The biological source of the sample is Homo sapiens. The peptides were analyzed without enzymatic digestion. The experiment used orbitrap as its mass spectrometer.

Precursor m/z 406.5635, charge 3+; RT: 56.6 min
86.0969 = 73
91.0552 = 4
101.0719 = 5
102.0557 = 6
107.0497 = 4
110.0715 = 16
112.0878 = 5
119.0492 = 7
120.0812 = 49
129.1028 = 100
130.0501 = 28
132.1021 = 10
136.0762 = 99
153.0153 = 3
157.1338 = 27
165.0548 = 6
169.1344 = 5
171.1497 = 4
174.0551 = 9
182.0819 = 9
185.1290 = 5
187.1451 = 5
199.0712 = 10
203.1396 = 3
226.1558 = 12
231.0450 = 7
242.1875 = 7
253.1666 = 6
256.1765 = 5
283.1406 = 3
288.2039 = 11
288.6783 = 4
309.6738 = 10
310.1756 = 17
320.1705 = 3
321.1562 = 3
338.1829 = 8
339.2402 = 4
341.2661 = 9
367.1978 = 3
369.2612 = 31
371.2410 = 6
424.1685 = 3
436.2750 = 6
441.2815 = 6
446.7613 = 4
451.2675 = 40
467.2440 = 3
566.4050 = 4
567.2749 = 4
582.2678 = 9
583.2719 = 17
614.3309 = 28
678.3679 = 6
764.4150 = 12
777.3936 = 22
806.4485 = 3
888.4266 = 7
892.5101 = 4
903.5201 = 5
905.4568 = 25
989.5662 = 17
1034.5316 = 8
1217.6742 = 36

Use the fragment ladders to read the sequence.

For precursor m/z 406.5635 and charge 3+: neutral mass 1216.669 Da.

Series: y; read from: C-terminus; start: water plus a proton (19.018):
y1 182.0819: +163.0641 = Y
y2 338.1829: +156.1010 = R
y3 451.2675: +113.0846 = L/I
y4 614.3309: +163.0634 = Y
y5 777.3936: +163.0627 = Y
y6 905.4568: +128.0632 = Q
MH+ minus the last y ion: 312.22 = a gap consistent with R + R

Starting from a proton (1.007), the b series reads from the N-terminus:
b2 185.1290: +184.1217 = a gap that may be A + L/I (this step gives no order)
b4 441.2815: +256.1525 = a gap that may be K + Q (this step gives no order)

Between the cleavages of b 185.1290 and y 905.4568, by the precursor mass: 128.10 = K

Sequence with mass gaps: [184.1217 Da]KQYYLRY. L = Leu or Ile.

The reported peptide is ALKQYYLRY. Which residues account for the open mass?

184.1217 = AL (calculated 184.121)
Total: 1216.660 Da calculated, 1216.669 Da from the precursor.

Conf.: firm
Ions assigned: 86.10 L/I immonium, 101.07 Q immonium, 112.09 R-NH3 immonium, 136.08 Y immonium, 157.13 a2, 182.08 y1, 185.13 b2, 320.17 y2-H2O, 321.16 y2-NH3, 338.18 y2, 441.28 b4, 451.27 y3, 614.33 y4, 777.39 y5, 888.43 y6-NH3, 905.46 y6, 1217.67 parent